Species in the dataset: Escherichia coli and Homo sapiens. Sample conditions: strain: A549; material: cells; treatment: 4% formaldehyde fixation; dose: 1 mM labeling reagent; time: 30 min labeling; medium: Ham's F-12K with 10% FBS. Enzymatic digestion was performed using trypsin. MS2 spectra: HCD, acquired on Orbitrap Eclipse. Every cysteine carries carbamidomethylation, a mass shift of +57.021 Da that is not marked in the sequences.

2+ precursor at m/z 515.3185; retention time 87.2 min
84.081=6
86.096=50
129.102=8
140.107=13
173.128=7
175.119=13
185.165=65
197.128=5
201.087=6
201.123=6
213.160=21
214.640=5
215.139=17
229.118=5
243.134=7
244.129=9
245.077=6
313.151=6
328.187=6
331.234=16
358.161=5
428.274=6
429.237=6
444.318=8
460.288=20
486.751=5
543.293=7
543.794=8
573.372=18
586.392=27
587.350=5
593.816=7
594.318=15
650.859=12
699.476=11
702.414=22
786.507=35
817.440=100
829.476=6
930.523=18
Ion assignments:
mz,ion
331.234,y2 +K[+56.0262]K
444.318,y3 +L
586.392,y5 +AA
699.476,y6 +L
786.507,y7 +S
244.129,b3 +SGV
129.102,y1-H2O
313.151,b4-H2O
84.081,immonium K-NH3
86.096,immonium L/I
Proposed peptide: SGVSLAALK[+56.0262]K [0.85]
Modified residues: propionylation on K9; Calculated mass: 1028.6230 Da; Precursor mass error: -0.5 ppm; Matched intensity: 28%; Bonds covered: 5 of 9; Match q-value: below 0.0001